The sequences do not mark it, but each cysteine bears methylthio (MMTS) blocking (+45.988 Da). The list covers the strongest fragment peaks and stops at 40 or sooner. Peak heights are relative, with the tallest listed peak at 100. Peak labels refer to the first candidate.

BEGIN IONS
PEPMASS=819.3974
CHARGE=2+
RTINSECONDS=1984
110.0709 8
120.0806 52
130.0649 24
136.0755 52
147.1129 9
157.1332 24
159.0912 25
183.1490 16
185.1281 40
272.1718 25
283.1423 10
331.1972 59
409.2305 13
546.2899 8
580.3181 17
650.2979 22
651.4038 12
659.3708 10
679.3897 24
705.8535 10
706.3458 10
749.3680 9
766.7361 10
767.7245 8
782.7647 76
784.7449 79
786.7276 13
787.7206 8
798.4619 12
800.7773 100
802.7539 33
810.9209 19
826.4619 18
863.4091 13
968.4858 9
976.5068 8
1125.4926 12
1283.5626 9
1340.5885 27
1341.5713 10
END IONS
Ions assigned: 147.1129 = y1 | 331.1972 = y3 | 650.2979 = y6 | 749.3680 = y7 | 863.4091 = y8 | 1125.4926 = y10 | 1283.5626 = y12 | 1340.5885 = y13 | 185.1281 = b2 | 157.1332 = a2
First choice: LALGGTCLNVGCIPSK 0.99
Modified residues: only the fixed ones; Precursor error: -0.4 ppm; Bonds covered: 9 of 15; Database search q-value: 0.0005

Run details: Peptides were generated by digestion with trypsin. The measurements used Orbitrap Exploris 480 as the mass spectrometer and HCD for fragmentation.